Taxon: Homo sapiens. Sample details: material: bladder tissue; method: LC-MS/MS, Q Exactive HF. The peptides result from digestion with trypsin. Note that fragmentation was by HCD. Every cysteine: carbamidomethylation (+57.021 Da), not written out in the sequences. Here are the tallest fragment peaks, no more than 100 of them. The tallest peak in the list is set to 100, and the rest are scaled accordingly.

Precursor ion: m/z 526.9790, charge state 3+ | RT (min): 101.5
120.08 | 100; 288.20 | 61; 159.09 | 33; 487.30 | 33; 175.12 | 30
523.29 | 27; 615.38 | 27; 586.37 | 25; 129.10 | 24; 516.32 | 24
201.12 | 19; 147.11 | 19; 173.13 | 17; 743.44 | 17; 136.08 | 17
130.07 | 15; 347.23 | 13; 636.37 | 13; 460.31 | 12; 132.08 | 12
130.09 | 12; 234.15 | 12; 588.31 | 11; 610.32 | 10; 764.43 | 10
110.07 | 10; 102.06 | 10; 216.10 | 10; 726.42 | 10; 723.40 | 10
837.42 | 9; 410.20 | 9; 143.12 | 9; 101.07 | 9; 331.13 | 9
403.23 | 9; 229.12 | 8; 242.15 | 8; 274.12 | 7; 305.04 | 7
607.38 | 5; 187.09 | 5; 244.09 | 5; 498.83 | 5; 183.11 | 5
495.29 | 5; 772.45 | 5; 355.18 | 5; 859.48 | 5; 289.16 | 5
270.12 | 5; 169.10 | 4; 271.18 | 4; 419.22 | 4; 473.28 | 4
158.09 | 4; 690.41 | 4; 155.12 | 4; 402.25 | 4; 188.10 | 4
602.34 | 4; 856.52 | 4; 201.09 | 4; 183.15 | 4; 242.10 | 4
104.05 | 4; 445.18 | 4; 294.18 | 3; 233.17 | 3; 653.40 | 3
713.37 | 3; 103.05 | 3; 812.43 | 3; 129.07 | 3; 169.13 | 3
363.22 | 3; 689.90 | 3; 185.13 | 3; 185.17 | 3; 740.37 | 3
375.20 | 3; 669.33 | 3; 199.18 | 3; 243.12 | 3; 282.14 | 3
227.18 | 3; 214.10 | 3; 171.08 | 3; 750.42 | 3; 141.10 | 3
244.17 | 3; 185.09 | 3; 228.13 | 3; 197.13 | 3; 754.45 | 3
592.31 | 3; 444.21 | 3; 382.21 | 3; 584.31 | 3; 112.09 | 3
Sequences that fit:
* LSPPSGALLQVLDLR, 0.99
Modifications: none | Formula: C71H123N19O21 | Theoretical neutral mass: 1577.9141 Da | Precursor mass error: +0.7 ppm | Share of listed intensity explained: 34% | Protein: Serine/threonine-protein kinase MRCK gamma (CDC42BPG, Q6DT37) | Protein positions: 988-1002 | Species: Homo sapiens | Residues the ladder does not order: L1-S2, P3-A7
What each peak is: y2 288.20, y1 175.12, PPSGAL internal 523.29, y5 615.38, y4 516.32, b2 201.12, a2 173.13, y6 743.44, b7 610.32, y6-NH3 726.42, b8 723.40, PPSGA internal 410.20, imm(Q) 101.07, y3 403.23, GAL internal 242.15, b2-H2O 183.11, y2-NH3 271.18, y1-NH3 158.09, y13^2 iso1 690.41, y7 856.52, y6-H2O^2 363.22, y13^2 689.90, SPP internal 282.14, b7-H2O 592.31, imm(R-NH3) 112.09
Looks chimeric with: SQDLFQSWVAQLR (3+, m/z 526.61): b2 216.10, b3 331.13, b4 444.21, y4 487.30, y5 586.37, y6 772.45, y7 859.48